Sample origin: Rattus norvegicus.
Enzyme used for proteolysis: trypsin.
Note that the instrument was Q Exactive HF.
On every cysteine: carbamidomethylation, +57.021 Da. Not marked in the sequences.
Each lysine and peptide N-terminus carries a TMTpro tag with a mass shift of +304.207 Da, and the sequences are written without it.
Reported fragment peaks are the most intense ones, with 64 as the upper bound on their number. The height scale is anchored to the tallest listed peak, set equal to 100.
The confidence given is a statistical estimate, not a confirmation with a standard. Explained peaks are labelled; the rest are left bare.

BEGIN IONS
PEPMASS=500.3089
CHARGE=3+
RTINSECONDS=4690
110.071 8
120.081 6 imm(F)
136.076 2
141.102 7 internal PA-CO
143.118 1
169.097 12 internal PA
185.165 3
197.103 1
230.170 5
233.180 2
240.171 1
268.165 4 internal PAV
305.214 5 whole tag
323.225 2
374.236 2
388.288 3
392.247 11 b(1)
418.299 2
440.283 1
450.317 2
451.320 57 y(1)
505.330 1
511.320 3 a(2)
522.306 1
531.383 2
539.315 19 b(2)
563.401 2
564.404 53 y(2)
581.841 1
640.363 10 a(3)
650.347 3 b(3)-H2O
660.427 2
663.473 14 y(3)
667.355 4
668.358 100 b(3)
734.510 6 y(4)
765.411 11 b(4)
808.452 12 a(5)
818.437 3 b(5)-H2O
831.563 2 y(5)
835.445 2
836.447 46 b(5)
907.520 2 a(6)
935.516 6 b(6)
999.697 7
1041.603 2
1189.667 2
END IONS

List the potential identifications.
SFEPAVLK (confidence 99%)